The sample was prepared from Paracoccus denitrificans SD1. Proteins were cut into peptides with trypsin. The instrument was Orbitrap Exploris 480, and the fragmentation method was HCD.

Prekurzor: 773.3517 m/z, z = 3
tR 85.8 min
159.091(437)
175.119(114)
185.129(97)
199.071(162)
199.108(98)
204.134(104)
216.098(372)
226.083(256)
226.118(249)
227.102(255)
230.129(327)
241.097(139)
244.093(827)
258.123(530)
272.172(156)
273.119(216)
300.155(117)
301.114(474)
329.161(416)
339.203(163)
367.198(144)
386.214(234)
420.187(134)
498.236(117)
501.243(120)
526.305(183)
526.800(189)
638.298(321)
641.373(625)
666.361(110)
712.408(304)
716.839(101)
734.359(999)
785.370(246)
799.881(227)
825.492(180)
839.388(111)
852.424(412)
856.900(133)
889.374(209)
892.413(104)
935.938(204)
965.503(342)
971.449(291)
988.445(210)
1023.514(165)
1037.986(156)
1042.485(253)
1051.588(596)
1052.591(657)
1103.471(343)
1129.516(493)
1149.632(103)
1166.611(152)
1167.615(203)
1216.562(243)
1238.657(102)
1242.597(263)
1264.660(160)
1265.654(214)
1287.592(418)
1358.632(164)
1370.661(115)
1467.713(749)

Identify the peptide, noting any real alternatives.
NEGFSANMPQLSAWFHDNPR
Confidence in the match: 99%
Competing matches: nothing close

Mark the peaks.
* 734.359 = y12++
* 244.093 = b2+
* 1467.713 = y12+
* 1129.516 = y9+
* 301.114 = b3+
* 159.091 = immonium W
* 216.098 = a2+
* 638.298 = y5+
* 971.449 = y7+
* 1242.597 = y10+
* 226.083 = b2-H2O+
* 1042.485 = y8+
* 226.118 = int PQ
* 785.370 = y6+
* 386.214 = y3+
* 799.881 = y13++
* 273.119 = a3+
* 935.938 = y16++
* 339.203 = int PQL
* 1037.986 = y18++
* 272.172 = y2+
* 420.187 = int FSAN
* 856.900 = y14++
* 501.243 = y4+
* 1370.661 = y11+
* 175.119 = y1+
* 892.413 = y15++
Likely also present: WAALDVDFEMYGK, 2+, precursor 772.86. Ions: y2+ 204.134, b2+ 258.123, b3+ 329.161, y3+ 367.198, y4+ 498.236, y7+ 889.374, y8+ 988.445, y9+ 1103.471, y10+ 1216.562, y11+ 1287.592, y12+ 1358.632